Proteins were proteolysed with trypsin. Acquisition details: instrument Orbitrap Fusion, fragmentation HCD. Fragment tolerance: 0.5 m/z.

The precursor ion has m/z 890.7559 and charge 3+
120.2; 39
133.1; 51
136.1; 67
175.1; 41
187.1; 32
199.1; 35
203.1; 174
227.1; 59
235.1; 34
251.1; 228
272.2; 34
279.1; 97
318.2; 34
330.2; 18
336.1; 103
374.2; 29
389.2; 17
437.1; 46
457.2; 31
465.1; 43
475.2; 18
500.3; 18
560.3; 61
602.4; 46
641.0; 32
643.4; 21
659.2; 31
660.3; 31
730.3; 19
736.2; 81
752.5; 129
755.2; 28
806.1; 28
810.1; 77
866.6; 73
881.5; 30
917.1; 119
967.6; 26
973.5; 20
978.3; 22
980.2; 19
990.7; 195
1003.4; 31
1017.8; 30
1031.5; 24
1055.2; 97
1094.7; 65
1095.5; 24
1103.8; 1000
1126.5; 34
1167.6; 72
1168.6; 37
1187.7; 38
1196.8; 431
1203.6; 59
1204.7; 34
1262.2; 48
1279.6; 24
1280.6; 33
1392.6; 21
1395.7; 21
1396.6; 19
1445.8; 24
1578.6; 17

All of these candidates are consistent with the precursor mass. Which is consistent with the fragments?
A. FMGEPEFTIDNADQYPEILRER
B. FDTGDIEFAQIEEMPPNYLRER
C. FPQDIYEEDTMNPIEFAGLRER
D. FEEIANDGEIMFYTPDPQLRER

Answer: A

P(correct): 0.99
Ion assignments: 1103.8 (y18²⁺), 1196.8 (y20²⁺), 251.1 (a2), 990.7 (y16²⁺), 752.5 (y12²⁺), 917.1 (y15²⁺), 336.1 (b3), 279.1 (b2), 1055.2 (y17²⁺), 736.2 (y18³⁺), 810.1 (y13²⁺), 866.6 (y14²⁺), 1167.6 (b10), 136.1 (immonium Y), 1203.6 (y9), 1262.2 (y21²⁺), 437.1 (a4), 602.4 (y9²⁺), 465.1 (b4), 175.1 (y1), 1187.7 (y20-H2O²⁺), 1168.6 (b10 isotope), 1204.7 (y9 isotope), 318.2 (b3-H2O), 1578.6 (b14-NH3)